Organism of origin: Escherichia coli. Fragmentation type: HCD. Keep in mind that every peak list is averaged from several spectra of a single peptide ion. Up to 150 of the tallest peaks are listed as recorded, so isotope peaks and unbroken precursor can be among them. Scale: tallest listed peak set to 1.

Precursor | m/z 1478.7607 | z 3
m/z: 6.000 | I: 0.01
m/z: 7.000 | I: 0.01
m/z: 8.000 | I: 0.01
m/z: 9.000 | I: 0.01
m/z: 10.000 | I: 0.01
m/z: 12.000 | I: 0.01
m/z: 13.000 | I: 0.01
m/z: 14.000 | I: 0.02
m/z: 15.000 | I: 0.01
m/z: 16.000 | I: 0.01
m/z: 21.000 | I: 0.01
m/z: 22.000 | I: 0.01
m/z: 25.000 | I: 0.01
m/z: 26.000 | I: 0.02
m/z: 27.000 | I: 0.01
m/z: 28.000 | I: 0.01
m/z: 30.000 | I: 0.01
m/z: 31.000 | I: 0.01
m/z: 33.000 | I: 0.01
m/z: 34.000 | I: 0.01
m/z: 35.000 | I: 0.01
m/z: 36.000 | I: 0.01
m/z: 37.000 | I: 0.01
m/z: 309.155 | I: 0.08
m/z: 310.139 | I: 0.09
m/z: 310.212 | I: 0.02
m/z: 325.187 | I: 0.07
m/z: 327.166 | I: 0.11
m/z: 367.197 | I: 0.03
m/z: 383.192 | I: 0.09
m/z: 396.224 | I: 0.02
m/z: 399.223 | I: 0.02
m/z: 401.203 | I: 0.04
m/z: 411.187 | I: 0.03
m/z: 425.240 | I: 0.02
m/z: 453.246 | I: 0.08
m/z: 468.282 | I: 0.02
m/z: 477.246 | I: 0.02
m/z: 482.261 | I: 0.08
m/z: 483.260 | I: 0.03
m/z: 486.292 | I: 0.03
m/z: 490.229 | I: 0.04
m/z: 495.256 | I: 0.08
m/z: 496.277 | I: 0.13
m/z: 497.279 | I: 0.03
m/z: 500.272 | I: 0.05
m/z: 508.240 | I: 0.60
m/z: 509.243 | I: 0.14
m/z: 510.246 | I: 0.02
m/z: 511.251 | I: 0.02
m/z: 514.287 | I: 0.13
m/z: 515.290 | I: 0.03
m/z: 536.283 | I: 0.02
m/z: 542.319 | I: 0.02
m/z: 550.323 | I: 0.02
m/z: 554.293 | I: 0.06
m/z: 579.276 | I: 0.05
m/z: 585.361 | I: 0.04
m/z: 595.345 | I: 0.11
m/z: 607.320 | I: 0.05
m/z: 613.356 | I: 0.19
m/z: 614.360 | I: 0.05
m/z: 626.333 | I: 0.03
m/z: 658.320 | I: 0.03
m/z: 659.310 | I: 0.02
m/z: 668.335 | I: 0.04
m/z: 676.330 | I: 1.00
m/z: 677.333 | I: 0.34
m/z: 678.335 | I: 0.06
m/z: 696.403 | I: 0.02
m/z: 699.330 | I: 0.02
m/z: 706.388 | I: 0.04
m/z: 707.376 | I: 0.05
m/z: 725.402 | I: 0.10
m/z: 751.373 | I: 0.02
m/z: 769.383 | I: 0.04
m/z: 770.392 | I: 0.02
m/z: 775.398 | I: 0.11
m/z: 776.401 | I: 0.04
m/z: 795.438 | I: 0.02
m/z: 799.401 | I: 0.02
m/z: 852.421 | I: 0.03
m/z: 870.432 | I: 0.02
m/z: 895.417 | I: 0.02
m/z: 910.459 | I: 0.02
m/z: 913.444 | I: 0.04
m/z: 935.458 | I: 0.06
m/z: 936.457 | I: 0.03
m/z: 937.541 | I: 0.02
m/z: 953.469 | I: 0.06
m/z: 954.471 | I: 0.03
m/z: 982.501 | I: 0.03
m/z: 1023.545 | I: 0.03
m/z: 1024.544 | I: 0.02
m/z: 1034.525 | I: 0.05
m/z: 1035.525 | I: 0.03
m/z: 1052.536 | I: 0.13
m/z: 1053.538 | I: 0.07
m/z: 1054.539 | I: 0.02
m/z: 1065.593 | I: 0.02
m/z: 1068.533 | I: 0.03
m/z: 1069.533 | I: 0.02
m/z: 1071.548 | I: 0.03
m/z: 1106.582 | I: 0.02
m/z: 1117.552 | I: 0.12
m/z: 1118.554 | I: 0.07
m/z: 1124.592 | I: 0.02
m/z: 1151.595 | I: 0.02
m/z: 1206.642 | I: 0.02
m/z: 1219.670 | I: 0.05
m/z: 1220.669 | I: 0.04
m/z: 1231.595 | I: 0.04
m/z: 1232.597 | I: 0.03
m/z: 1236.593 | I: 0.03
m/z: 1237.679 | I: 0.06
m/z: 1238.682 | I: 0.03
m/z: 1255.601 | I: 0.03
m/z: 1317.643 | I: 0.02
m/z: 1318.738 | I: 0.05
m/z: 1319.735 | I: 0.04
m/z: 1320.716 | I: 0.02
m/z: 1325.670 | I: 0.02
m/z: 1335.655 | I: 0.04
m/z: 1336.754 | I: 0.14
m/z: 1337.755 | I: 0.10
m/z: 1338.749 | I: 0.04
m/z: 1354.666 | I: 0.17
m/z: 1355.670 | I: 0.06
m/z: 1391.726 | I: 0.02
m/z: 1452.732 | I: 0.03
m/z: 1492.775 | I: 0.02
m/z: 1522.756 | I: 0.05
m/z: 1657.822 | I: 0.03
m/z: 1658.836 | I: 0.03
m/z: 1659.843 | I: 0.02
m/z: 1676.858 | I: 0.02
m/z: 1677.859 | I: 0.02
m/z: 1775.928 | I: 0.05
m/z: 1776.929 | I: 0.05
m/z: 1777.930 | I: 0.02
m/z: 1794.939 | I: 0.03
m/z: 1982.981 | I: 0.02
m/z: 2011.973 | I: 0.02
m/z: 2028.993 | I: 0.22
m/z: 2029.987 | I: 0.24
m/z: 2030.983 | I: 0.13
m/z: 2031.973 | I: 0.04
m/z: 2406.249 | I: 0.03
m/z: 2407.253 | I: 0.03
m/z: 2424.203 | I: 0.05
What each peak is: 310.139 -> y(2), 411.187 -> y(3), 508.240 -> y(4), 579.276 -> y(5), 676.330 -> y(6), 775.398 -> y(7), 1117.552 -> y(11), 1231.595 -> y(12), 2028.993 -> y(20), 401.203 -> b(4), 514.287 -> b(5), 613.356 -> b(6), 937.541 -> b(9), 1065.593 -> b(10), 1237.679 -> b(12), 1336.754 -> b(13), 490.229 -> y(4)-H2O, 658.320 -> y(6)-H2O, 2011.973 -> y(20)-NH3, 383.192 -> b(4)-H2O, 496.277 -> b(5)-H2O, 595.345 -> b(6)-H2O, 1219.670 -> b(12)-H2O, 1318.738 -> b(13)-H2O, 486.292 -> a(5), 585.361 -> a(6), 309.155 -> internal PTQ-H2O, 310.212 -> internal LVP, 325.187 -> internal PVQ, 327.166 -> internal PTQ, 367.197 -> internal PAPT, 396.224 -> internal PVQA, 399.223 -> internal TTVP, 453.246 -> internal PVQQ, 483.260 -> internal PVQAS, 495.256 -> internal PAPTQ, 554.293 -> internal PVQQT, 497.279 -> b(5)-H2O M+1, 509.243 -> y(4) M+1, 510.246 -> y(4) M+2, 515.290 -> b(5) M+1, 614.360 -> b(6) M+1, 677.333 -> y(6) M+1, 678.335 -> y(6) M+2, 776.401 -> y(7) M+1, 1118.554 -> y(11) M+1, 1220.669 -> b(12)-H2O M+1, 1232.597 -> y(12) M+1, 1238.682 -> b(12) M+1, 1319.735 -> b(13)-H2O M+1, 1320.716 -> b(13)-H2O M+2, 1337.755 -> b(13) M+1, 1338.749 -> b(13) M+2, 2029.987 -> y(20) M+1, 2030.983 -> y(20) M+2, 2031.973 -> y(20) M+3
ID: ADLTLVPVQQTAVPVQASGGATTTVPSTSPTQVNPSSAVPAPTQY [90%]
Molecular formula: C193H313N51O68
Calculated monoisotopic mass: 4433.2602 Da
Bonds covered: 16 of 44
From protein: Uncharacterized lipoprotein YbaY (ybaY, P77717)
Protein positions: 146-190
Taxon: Escherichia coli